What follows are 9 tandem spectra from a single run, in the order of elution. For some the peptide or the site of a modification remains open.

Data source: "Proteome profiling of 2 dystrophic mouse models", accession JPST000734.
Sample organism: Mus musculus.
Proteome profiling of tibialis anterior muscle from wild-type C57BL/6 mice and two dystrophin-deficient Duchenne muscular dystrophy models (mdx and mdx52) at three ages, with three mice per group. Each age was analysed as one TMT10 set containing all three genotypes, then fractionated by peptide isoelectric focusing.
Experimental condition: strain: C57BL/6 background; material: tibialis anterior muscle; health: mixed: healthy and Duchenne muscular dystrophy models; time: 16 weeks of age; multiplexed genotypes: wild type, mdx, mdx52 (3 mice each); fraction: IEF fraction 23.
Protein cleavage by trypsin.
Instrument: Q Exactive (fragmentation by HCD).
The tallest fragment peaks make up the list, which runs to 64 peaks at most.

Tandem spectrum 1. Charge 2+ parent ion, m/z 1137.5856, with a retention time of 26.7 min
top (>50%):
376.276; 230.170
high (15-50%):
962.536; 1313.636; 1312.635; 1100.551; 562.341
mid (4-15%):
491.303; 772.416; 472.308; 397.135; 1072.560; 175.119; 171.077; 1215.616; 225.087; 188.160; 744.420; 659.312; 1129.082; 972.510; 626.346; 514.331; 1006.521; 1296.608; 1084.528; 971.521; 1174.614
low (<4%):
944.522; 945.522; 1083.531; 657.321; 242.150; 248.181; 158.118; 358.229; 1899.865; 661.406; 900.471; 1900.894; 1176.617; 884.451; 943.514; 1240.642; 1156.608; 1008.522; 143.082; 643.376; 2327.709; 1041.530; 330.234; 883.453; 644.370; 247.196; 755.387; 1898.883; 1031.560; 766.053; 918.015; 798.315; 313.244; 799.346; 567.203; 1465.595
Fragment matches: 230.17 whole tag, 330.23 a1, 358.23 b1, 376.28 y1, 491.30 y2, 514.33 b2, 562.34 y3, 626.35 b3-17, 643.38 b3, 661.41 y4, 744.42 a4, 755.39 b4-17, 772.42 b4, 883.45 b5-17, 900.47 b5, 943.51 a6, 944.52 y7-18, 945.52 y7-18 13C, 962.54 y7, 971.52 b6, 1072.56 a7, 1083.53 b7-17, 1100.55 b7, 1129.08 precursor-17^2, 1156.61 y9-18, 1174.61 y9, 1312.64 b9, 1313.64 b9 13C, 1898.88 b15
Likeliest peptide: [TMT6plex]-QREEQAEPDGTE[Methyl]VADK[TMT6plex]
Reliability: high
Other contenders: none
Precursor neutral mass: 2273.157 Da; Residues whose order the peaks leave open: P8-D9, G10-E12

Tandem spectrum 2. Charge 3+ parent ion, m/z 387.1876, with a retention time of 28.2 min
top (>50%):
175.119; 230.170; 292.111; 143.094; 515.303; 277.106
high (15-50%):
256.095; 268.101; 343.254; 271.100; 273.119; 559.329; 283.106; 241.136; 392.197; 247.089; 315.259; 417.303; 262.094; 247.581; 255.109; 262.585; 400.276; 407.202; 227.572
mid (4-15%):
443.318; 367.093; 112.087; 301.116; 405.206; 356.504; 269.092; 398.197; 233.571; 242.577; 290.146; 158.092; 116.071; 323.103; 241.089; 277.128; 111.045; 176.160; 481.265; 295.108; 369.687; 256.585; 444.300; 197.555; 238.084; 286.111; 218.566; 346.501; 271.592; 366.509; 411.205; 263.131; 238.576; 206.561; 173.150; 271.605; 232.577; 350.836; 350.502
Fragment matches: 112.09 imm. R-17, 158.09 y1-17, 175.12 y1, 230.17 whole tag, 242.58 y4-18^2, 292.11 y5-18^2, 301.12 y5^2, 315.26 a1, 343.25 b1, 444.30 b2, 559.33 b3
Likeliest peptide: [TMT6plex]-ITDVSSDR, carrying a calcium ion in place of two protons (+37.947 Da) at an undetermined site
Reliability: high
Other contenders: none
Precursor neutral mass: 1158.541 Da

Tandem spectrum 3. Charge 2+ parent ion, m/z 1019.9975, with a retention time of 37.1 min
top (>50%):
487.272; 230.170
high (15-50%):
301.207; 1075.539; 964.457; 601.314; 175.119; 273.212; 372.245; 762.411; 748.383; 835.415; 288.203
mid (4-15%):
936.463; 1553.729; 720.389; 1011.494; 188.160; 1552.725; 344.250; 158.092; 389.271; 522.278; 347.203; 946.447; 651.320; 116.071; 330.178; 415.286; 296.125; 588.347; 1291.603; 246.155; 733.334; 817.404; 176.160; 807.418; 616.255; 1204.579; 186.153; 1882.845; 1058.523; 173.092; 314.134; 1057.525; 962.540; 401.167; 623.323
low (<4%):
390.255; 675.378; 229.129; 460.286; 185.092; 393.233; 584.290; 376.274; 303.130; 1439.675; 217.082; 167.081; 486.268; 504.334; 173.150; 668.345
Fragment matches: 158.09 y1-17, 167.08 int(PS-18), 173.09 int(TA), 175.12 y1, 185.09 int(PS), 217.08 int(SE), 229.13 y2-17, 230.17 whole tag, 246.16 y2, 273.21 a1, 296.13 int(SEP-18), 301.21 b1, 303.13 int(SSGA), 314.13 int(SEP), 330.18 y3-17, 344.25 a2, 347.20 y3, 372.25 b2, 401.17 int(SEPS), 460.29 y4, 487.27 b3, 584.29 b4-17, 588.35 y6, 601.31 b4, 675.38 y7, 720.39 a5, 748.38 b5, 762.41 y8, 807.42 a6, 817.40 b6-18, 835.42 b6, 936.46 a7, 946.45 b7-18, 964.46 b7, 1057.53 y11-18, 1058.52 y11-18 13C, 1075.54 y11, 1204.58 y12, 1291.60 y13, 1552.73 y15, 1553.73 y15 13C
Likeliest peptide: [TMT6plex]-AADNFSEPSESSGAITAR
Reliability: very high
Other contenders: none
Precursor neutral mass: 2037.980 Da; Residues whose order the peaks leave open: P8-E10, G13-A14

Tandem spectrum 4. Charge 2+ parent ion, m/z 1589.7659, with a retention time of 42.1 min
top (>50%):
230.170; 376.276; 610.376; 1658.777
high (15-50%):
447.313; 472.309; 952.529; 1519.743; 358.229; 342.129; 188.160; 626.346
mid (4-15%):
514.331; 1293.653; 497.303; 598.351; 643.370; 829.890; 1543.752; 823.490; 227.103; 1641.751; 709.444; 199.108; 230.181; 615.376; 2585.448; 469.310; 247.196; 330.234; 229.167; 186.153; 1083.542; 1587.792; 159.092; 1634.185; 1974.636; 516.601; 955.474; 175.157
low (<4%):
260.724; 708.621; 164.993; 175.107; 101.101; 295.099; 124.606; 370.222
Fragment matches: 159.09 imm. W, 199.11 int(PT), 227.10 int(EP), 230.17 whole tag, 330.23 a1, 342.13 int(EDP), 358.23 b1, 376.28 y1, 447.31 y2, 497.30 b2-17, 514.33 b2, 610.38 y3, 615.38 a3, 626.35 b3-17, 643.37 b3, 709.44 y4, 823.49 y5, 829.89 b11^2, 952.53 y6, 1083.54 b7-17, 1293.65 y9, 1519.74 y11, 1543.75 b10, 1641.75 b11-17, 1658.78 b11
Likeliest peptide: [TMT6plex]-QREPTMQWQEDPEPEDENVYAK[TMT6plex] as its M+1 isotope
Reliability: very high
Other contenders: none
Precursor neutral mass: 3177.517 Da (M+1 peak); Residues whose order the peaks leave open: P4-E10, P12-E13, P14-D16

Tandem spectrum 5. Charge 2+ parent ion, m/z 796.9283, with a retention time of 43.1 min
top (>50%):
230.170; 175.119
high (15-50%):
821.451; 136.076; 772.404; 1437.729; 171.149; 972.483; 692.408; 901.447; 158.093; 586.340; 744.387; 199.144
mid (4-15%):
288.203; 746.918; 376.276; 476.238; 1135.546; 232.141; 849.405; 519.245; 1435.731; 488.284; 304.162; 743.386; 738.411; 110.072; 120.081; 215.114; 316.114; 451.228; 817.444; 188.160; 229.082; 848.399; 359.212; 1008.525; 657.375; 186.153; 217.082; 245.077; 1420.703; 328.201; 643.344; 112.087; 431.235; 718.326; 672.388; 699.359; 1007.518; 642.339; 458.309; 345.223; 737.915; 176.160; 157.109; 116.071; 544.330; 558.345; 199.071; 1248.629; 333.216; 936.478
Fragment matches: 112.09 imm. R-17, 136.08 imm. Y, 157.11 y1-18, 158.09 y1-17, 175.12 y1, 215.11 y2-17, 217.08 int(DE-28), 230.17 whole tag, 232.14 y2, 245.08 int(DE), 316.11 int(ADE), 328.20 y3-17, 345.22 y3, 451.23 b5^2, 458.31 y4, 558.35 a2, 586.34 b2, 657.38 b3, 692.41 y6, 772.40 b4, 821.45 y7, 901.45 b5, 936.48 y8, 972.48 b6, 1007.52 y9, 1008.53 y9 13C, 1135.55 b7, 1248.63 b8
Likeliest peptide: [TMT6plex]-QK[Succinyl]ADEAYLIGR
Reliability: high
Other contenders: none
Precursor neutral mass: 1591.842 Da; Residues whose order the peaks leave open: Q1-K2

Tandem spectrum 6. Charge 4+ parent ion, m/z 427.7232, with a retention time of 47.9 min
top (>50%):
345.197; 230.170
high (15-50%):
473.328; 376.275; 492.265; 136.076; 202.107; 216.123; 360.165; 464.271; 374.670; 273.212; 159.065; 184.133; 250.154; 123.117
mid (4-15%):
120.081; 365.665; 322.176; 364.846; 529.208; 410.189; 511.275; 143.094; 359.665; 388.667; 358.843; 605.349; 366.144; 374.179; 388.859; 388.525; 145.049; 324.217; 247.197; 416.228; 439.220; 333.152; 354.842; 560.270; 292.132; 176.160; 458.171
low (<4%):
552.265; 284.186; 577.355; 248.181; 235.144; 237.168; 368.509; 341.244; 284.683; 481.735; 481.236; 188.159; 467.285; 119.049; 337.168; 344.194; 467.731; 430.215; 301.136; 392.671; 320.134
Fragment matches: 120.08 imm. F, 136.08 imm. Y, 230.17 whole tag, 237.17 y2^2, 345.20 b1, 376.28 y1, 464.27 a2, 473.33 y2, 492.27 b2, 552.27 y7^2, 577.36 a3, 605.35 b3
Likeliest peptide: [TMT6plex]-DFIYVSQDPK[TMT6plex] with a calcium ion in place of two protons (+37.947 Da); the site is not settled
Reliability: high
Other contenders: none
Precursor neutral mass: 1706.864 Da

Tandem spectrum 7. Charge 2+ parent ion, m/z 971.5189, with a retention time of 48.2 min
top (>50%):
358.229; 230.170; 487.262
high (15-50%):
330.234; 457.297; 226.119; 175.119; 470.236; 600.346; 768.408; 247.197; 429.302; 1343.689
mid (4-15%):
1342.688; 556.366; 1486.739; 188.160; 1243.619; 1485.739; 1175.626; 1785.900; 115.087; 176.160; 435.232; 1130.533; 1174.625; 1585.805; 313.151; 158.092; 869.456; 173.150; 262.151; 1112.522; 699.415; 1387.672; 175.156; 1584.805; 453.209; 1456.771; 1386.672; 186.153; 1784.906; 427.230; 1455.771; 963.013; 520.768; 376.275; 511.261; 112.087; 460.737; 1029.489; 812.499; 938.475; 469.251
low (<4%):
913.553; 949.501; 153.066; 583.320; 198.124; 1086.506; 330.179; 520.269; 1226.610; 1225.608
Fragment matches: 112.09 imm. R-17, 158.09 y1-17, 175.12 y1, 198.12 int(PQ-28), 226.12 int(PQ), 230.17 whole tag, 262.15 y2, 313.15 int(PQS), 330.23 a1, 358.23 b1, 429.30 a2, 457.30 b2, 469.25 y4-18, 470.24 y4-17, 487.26 y4, 556.37 b3, 583.32 y5-17, 600.35 y5, 699.42 y6, 768.41 b5, 812.50 y7, 869.46 b6, 913.55 y8, 1029.49 b7, 1112.52 b8-18, 1130.53 b8, 1174.63 y10, 1175.63 y10 13C, 1225.61 b9-18, 1226.61 b9-18 13C, 1243.62 b9, 1342.69 b10, 1343.69 b10 13C, 1386.67 y12, 1387.67 y12 13C, 1455.77 b11, 1456.77 b11 13C, 1485.74 y13, 1486.74 y13 13C, 1584.81 y14, 1585.81 y14 13C
Likeliest peptide: [TMT6plex]-QVVD[Dehydrated]DTC[Carbamidomethyl]TLVIPQSR
Reliability: low
Other contenders: [TMT6plex]-QVVDD[Dehydrated]TC[Carbamidomethyl]TLVIPQSR [low]
Positional isomers that this scan does not fully resolve.
Precursor neutral mass: 1941.023 Da

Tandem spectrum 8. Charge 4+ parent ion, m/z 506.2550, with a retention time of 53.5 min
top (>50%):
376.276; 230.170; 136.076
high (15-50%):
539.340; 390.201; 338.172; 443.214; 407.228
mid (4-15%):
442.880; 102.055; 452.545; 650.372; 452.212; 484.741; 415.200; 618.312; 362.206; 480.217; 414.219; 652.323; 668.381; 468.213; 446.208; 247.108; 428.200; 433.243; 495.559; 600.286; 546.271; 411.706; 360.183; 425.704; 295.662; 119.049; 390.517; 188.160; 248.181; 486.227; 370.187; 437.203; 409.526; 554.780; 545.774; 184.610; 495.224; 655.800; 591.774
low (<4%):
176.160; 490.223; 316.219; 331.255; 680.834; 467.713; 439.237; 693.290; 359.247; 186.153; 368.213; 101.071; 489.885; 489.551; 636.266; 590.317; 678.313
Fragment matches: 101.07 imm. Q, 102.06 imm. E, 136.08 imm. Y, 230.17 whole tag, 359.25 y1-17, 362.21 a1, 376.28 y1, 390.20 b1, 539.34 y2, 590.32 a3, 618.31 b3, 650.37 y3-18, 652.32 y9^2, 668.38 y3
Likeliest peptide: [TMT6plex]-C[Carbamidomethyl]DITGLIEGQEYK[TMT6plex], carrying a calcium ion in place of two protons (+37.947 Da) at an undetermined site
Reliability: high
Other contenders: none
Precursor neutral mass: 2020.991 Da

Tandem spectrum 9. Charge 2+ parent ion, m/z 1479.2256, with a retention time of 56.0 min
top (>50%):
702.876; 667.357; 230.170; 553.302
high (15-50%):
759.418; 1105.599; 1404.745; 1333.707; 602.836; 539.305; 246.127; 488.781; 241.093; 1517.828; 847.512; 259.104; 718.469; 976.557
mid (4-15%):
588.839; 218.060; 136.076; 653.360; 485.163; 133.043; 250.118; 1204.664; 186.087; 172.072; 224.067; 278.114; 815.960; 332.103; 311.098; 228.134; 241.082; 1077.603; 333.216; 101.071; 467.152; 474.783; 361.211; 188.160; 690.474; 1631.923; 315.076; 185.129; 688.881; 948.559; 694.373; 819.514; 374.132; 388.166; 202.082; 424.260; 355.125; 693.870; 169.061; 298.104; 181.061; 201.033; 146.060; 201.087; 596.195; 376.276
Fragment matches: 101.07 imm. Q, 133.04 imm. C(cam), 136.08 imm. Y, 230.17 whole tag, 241.09 int(SNG-18), 259.10 int(SNG), 278.11 y2-18, 332.10 int(NGC[Carbamidomethyl]), 333.22 a1, 361.21 b1, 374.13 int(DSNG), 388.17 int(C[Carbamidomethyl]IN), 690.47 a2, 718.47 b2, 819.51 a3, 847.51 b3, 948.56 a4, 976.56 b4, 1077.60 a5, 1105.60 b5, 1204.66 b6, 1333.71 b7, 1404.75 b8, 1517.83 b9
Likeliest peptide: [TMT6plex]-MK[TMT6plex]EEEVEALLAGQEDSNGC[Carbamidomethyl]INY
Reliability: high
Other contenders: none
Precursor neutral mass: 2956.437 Da; Residues whose order the peaks leave open: L10-Y22